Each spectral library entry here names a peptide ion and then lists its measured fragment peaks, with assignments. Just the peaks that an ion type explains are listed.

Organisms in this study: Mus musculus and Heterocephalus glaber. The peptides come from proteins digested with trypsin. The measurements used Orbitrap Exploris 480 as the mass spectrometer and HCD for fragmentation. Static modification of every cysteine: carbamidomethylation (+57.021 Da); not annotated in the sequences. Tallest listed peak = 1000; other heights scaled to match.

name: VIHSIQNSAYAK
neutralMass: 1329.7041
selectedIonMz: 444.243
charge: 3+
ProductMz	relative abundance	assignment
110.071	592	immonium H
129.103	796	y1-H2O
130.087	312	y1-NH3
136.076	604	immonium Y
147.114	1000	y1
185.165	453	a2
218.150	915	y2
225.098	502	int HS
251.151	300	int IH
273.119	255	int NSA
320.174	268	int IHS-H2O
338.183	292	int IHS
350.220	470	b3
381.214	774	y3
419.245	300	b4-H2O
437.250	999	b4
452.252	823	y4
532.325	746	b5-H2O
539.286	627	y5
559.786	259	y10(2+)
653.326	611	y6
764.367	237	y7-NH3
ID confidence: firm, 99%

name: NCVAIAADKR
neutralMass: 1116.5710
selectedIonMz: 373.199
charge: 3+
ProductMz	relative abundance	assignment
143.119	81	int VA-CO
157.134	441	int AI-CO
171.113	138	int VA
175.120	180	y1
185.129	120	int AI
232.110	124	int CV-CO
256.165	85	int AIA
260.108	77	int CV
275.083	154	b2
280.661	309	y5(2+)
303.215	585	y2
331.143	111	int CVA
337.204	260	y6(2+)
418.244	177	y3
422.255	111	y8(2+)
489.279	306	y4
560.314	1000	y5
673.401	307	y6
744.441	227	y7
ID confidence: firm, 99%

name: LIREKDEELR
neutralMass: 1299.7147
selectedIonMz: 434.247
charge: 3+
ProductMz	relative abundance	assignment
175.119	296	y1
199.180	206	a2
288.205	340	y2
369.219	125	b6-H2O(2+)
378.225	152	b6(2+)
414.247	127	int REK
417.246	249	y3
428.239	147	prec-H2O(3+)
527.330	271	int IREK
528.276	152	y4-H2O
529.265	156	y4-NH3
537.782	545	y8(2+)
546.289	478	y4
594.323	1000	y9(2+)
640.417	92	b5
661.314	287	y5
ID confidence: firm, 99%